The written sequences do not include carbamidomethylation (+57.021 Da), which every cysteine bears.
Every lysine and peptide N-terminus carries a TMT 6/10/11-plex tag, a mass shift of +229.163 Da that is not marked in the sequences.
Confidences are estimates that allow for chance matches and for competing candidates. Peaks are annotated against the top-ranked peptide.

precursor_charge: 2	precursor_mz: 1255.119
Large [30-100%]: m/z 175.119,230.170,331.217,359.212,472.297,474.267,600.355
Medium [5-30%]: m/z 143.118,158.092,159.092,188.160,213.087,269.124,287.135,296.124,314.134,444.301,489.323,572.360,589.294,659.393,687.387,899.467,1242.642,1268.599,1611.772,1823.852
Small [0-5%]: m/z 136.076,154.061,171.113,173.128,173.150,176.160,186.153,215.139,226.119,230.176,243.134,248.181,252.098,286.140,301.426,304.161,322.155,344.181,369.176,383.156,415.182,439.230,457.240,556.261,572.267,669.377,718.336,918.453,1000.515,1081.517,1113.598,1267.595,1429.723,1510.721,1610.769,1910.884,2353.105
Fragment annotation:
y4: 474.267
b1: 359.212
cleaved tag: 230.170
y1: 175.119
b3: 600.355
b2: 472.297
a1: 331.217
b4: 687.387
a3: 572.360
a2: 444.301
Imm-W: 159.092
b6: 899.467
a4: 659.393
y5: 589.294
y2-NH3: 287.135
b9: 1242.642
int. PDT: 314.134
int. GI-CO: 143.118
y1-NH3: 158.092
int. PDT-H2O: 296.124
int. PD: 213.087
y10: 1267.595
int. PDTLE: 556.261
b7: 1000.515
Imm-Y: 136.076
y13: 1610.769
y4-NH3: 457.240
y2: 304.161
y8: 918.453
b4-H2O: 669.377
y6: 718.336
int. GI: 171.113
y9: 1081.517
int. LE: 243.134
b8: 1113.598
int. TL: 215.139
y5-NH3: 572.267
int. IEDG: 415.182
int. TLE: 344.181
int. DGI: 286.140
Best hit: ELQSPDTLEWYSIEDGIER, 0.99
Mods: only the fixed ones; Formula: C108[13C]4H170N25[15N]O39; Intensity explained: 86%; Cleavages seen: 15 of 18; Protein: Friend virus susceptibility protein 1 (Fv1, P70213); Position in protein: 341-359; Species: Mus musculus; Measured neutral mass: 2508.223 Da

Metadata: The sample comes from Mus musculus. Conditions of this sample: run type: fraction series; material: hippocampus; time: 12 months of age; extract: RIPA-insoluble fraction (8 M urea, 2% SDS); tmt mix: wild type and N40K transgenic; fraction: 28. Proteolysis: trypsin. Acquisition: HCD on Q Exactive HF.